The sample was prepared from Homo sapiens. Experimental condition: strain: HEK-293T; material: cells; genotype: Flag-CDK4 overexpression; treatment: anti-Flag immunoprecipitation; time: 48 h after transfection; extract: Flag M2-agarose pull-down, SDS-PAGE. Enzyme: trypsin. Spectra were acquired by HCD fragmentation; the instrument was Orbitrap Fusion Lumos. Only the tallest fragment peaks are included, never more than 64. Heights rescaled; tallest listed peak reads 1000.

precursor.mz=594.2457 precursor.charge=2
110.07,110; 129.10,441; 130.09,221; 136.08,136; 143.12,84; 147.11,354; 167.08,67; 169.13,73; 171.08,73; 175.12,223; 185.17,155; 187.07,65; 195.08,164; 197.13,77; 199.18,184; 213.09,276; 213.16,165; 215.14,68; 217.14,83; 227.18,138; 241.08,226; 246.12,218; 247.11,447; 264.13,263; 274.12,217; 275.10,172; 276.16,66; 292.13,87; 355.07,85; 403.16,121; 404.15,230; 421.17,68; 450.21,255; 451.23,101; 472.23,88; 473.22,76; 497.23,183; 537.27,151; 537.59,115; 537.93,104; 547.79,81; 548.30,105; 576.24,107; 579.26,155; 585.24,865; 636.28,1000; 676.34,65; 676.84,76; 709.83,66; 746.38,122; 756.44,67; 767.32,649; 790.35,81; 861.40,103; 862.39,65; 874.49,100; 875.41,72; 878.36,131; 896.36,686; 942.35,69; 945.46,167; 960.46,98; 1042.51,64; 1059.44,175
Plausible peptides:
#1 QYEMGEC(pam)TR 90%
Modified residues: propionamide on C7 | Elemental formula: C47H74N14O18S2 | Precursor mass error: +1.8 ppm | Bonds covered: 8 of 8 | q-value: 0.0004 | Order not shown by the fragments: none
Ion assignments:
136.08	immonium Y
175.12	y1
187.07	GE internal
264.13	a2
274.12	b2-H2O
275.10	b2-NH3
276.16	y2
292.13	b2
403.16	b3-H2O
404.15	b3-NH3
421.17	b3
450.21	y3
579.26	y4
585.24	precursor-H2O^2
636.28	y5
767.32	y6
878.36	y7-H2O
896.36	y7
1059.44	y8